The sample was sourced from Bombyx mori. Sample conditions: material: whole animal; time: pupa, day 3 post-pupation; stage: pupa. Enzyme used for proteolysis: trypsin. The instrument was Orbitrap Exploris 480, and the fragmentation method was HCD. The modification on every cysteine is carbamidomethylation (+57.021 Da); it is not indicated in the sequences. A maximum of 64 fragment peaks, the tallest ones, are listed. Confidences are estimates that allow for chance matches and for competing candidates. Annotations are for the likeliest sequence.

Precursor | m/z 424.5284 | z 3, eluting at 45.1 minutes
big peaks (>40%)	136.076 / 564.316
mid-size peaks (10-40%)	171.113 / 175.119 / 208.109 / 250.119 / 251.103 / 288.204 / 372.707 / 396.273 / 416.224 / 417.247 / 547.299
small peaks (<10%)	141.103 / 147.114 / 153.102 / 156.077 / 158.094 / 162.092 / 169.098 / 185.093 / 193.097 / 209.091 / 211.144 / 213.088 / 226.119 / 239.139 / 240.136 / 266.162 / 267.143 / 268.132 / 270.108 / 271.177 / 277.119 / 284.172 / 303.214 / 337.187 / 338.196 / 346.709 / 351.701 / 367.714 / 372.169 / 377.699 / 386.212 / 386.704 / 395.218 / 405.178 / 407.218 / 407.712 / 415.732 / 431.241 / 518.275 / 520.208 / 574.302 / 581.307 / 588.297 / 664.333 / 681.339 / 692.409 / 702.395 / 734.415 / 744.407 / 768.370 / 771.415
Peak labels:
y1: 147.114
y2: 284.172
y3: 431.241
y4: 518.275
y5: 681.339
y6: 768.370
b2: 169.098
y2-H2O: 266.162
y2-NH3: 267.143
a2: 141.103
imm. Y: 136.076
Likeliest peptide: APDGYSYSFHK, 99%
Molecular formula: C59H78N14O18
Theoretical neutral mass: 1270.5619 Da
Precursor mass error: +1.2 ppm
Bonds covered: 7 of 10